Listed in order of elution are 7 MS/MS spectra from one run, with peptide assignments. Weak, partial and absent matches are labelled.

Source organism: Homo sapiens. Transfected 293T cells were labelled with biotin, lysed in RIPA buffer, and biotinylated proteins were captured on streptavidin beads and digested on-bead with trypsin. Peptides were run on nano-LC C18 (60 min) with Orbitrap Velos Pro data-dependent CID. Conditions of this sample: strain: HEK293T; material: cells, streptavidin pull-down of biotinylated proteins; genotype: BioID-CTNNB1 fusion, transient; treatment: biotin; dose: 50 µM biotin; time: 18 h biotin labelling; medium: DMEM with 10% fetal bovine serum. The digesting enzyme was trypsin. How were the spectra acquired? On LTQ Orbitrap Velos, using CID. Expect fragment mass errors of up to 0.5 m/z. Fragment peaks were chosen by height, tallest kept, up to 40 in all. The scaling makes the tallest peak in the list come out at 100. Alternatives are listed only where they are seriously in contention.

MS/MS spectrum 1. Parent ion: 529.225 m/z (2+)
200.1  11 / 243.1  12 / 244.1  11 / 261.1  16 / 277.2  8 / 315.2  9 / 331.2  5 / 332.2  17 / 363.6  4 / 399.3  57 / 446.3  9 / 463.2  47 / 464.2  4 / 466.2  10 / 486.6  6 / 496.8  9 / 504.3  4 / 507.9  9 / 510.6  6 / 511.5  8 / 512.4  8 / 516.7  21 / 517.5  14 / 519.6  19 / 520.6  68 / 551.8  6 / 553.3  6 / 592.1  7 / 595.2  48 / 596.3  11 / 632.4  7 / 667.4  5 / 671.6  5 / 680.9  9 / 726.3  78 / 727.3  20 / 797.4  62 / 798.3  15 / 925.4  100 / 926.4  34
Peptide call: HQEAEMAQN, probability 99%
Modifications: none
Elemental formula: C41H64N14O17S
Theoretical neutral mass: 1056.4295 Da
Protein: Catenin beta-1 (CTNNB1, P35222)
Protein's organism: Homo sapiens
Fragment matches:
  925.4 b8
  726.3 b6
  520.6 precursor-H2O++
  797.4 b7
  399.3 b7++
  595.2 b5
  463.2 y4
  926.4 b8 isotope
  727.3 b6 isotope
  332.2 y3
  261.1 y2
  798.3 b7 isotope
  243.1 y2-H2O
  596.3 b5 isotope
  466.2 b4
  446.3 y4-NH3
  315.2 y3-NH3
  592.1 y5
  464.2 y4 isotope
  363.6 b6++

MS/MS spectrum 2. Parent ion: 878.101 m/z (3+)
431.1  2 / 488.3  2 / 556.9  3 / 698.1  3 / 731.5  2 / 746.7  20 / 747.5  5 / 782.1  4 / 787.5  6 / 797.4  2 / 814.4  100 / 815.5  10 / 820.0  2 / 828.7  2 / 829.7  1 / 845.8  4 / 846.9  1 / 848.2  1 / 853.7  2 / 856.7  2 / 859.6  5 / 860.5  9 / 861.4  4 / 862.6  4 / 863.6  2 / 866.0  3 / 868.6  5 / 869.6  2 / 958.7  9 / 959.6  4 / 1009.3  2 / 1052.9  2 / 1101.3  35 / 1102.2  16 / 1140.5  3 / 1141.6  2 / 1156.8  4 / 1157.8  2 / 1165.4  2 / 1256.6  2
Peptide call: SSQQPSTPQQAPPGQPQQGTFVAHK isolated at M+1, probability 55% / SSQQPSTPQ[+0.9840]QAPPGQPQQGTFVAHK, probability 15% / SSQQPSTPQQ[+0.9840]APPGQPQQGTFVAHK, probability 5%
Fragment matches (first sequence):
  1101.3 y21++
  746.7 y14++
  958.7 y18++
  782.1 y15++
  1140.5 b11
  698.1 y13++
  556.9 y10++
  1141.6 b11 isotope
  820.0 y23+++

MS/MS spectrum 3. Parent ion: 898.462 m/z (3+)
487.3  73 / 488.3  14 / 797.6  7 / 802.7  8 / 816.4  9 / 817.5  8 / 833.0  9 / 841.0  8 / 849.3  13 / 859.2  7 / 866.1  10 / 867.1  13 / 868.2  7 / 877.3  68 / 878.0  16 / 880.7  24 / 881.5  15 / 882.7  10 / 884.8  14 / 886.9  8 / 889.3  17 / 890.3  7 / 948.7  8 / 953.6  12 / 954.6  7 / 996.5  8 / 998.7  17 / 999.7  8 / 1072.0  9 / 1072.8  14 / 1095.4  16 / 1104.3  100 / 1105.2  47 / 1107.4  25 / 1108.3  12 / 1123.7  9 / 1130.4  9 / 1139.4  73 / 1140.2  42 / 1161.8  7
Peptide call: SSNKPAIVEAGGM[+15.9949]QALGLHLTDPSQR, probability 90%
Modifications: oxidation on M13
Elemental formula: C113H189N35O39S
Theoretical neutral mass: 2692.3603 Da
Protein: Catenin beta-1 (CTNNB1, P35222)
Protein's organism: Homo sapiens
Fragment matches:
  1104.3 b22++
  487.3 y4
  1139.4 y22++
  998.7 y19++
  1095.4 b22-H2O++
  884.8 y17++
  488.3 y4 isotope
  849.3 y16++
  953.6 y8
  1130.4 y22-H2O++
  1123.7 y10
  816.4 y7
  802.7 y23+++
  996.5 b20++
  797.6 b8
  954.6 y8 isotope

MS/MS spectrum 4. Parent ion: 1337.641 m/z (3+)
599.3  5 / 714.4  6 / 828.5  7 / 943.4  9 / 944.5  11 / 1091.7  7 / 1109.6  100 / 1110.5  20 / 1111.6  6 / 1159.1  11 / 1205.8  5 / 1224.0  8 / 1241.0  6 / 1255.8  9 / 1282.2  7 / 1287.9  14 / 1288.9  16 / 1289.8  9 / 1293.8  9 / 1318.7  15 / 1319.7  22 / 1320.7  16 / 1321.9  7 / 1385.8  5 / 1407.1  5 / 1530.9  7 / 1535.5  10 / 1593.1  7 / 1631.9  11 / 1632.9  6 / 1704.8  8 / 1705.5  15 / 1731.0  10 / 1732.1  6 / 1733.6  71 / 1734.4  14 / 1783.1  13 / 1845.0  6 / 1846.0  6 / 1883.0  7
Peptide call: FVAQVGPEIEQFSIEN[+0.9840]STDNPDLWFLHDQNSSAFK, probability 45% / FVAQVGPEIEQFSIENSTDN[+0.9840]PDLWFLHDQNSSAFK, probability 10% / FVAQVGPEIEQ[+0.9840]FSIENSTDNPDLWFLHDQNSSAFK, probability 10% / FVAQVGPEIEQFSIENSTDNPDLWFLHDQNSSAFK isolated at M+1, probability 5%
Fragment matches (first sequence):
  1733.6 y30++
  1288.9 y34+++
  1705.5 y29++
  1783.1 y31++
  1535.5 y26++
  1293.8 y11
  1255.8 y33+++
  828.5 b8
  1883.0 y33++
  1407.1 y24++

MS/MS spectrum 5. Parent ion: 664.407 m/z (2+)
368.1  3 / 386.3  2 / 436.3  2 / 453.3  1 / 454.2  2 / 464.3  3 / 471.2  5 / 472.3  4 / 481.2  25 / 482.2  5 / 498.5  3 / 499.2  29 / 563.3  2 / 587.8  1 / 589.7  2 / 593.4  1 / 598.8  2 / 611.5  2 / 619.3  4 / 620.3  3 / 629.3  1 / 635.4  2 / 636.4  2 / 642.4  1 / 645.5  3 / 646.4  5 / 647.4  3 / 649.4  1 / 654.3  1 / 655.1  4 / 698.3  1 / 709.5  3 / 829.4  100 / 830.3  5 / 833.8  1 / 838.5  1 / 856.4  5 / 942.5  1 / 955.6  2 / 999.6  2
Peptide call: GLNTIPLFVQLL, probability 90%
Modifications: none
Elemental formula: C64H106N14O16
Theoretical neutral mass: 1326.7911 Da
Protein: Catenin beta-1 (CTNNB1, P35222)
Protein's organism: Homo sapiens
Fragment matches:
  829.4 y7
  499.2 b5
  481.2 b5-H2O
  856.4 b8
  830.3 y7 isotope
  471.2 a5
  619.3 y5
  709.5 b7
  368.1 b4-H2O
  955.6 b9
  386.3 b4

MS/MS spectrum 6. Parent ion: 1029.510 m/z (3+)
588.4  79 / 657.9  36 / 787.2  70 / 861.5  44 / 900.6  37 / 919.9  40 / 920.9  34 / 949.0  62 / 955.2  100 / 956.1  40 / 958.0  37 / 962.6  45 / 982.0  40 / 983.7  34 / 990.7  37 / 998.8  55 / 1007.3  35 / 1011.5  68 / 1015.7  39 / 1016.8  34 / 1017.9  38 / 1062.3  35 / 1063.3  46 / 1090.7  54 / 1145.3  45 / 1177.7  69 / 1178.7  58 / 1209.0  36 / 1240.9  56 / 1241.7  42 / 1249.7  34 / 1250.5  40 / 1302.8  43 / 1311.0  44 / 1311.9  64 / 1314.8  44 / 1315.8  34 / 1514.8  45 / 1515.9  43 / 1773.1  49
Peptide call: AAVSHWQQQSYLDSGIHSGATTTAPSLSGK isolated at M+1, probability 85%
Modifications: none
Elemental formula: C133H205N39O46
Theoretical neutral mass: 3084.4901 Da
Protein: Catenin beta-1 (CTNNB1, P35222)
Protein's organism: Homo sapiens
Fragment matches:
  955.2 b17++
  588.4 y6
  1177.7 y13
  949.0 y27+++
  1178.7 y13 isotope
  998.8 b18++
  1090.7 y12
  962.6 y10
  1514.8 b13
  861.5 y9
  1311.0 y25++
  1314.8 y14
  1515.9 b13 isotope
  919.9 y26+++
  982.0 y20++ or y28+++
  900.6 y19++
  1315.8 y14 isotope
  1249.7 b24++

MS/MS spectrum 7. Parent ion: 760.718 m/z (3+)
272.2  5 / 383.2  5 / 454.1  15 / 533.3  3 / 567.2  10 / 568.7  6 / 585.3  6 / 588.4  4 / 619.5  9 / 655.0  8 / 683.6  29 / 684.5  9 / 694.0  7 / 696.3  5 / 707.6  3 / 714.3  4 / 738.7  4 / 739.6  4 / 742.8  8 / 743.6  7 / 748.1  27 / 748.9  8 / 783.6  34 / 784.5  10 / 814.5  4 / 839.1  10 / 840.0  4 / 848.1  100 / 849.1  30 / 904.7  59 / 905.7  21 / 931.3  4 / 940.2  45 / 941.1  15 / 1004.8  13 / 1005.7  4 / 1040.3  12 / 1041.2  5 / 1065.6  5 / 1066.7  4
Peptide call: EAAEAIEAEGATAPLTELLHSR isolated at M+1, probability 90%
Modifications: none
Elemental formula: C97H159N27O36
Theoretical neutral mass: 2278.1441 Da
Protein: Catenin beta-1 (CTNNB1, P35222)
Protein's organism: Homo sapiens
Fragment matches:
  848.1 y16++
  904.7 y17++
  940.2 y18++
  783.6 y15++
  683.6 y13++
  748.1 y14++
  454.1 b5-H2O
  1004.8 y19++
  1040.3 y20++
  567.2 b6-H2O
  839.1 y16-H2O++
  619.5 y11++
  655.0 y12++
  585.3 b6
  696.3 b7-H2O
  272.2 b3
  383.2 b4-H2O
  1065.6 y9
  714.3 b7
  1066.7 y9 isotope
  533.3 y9++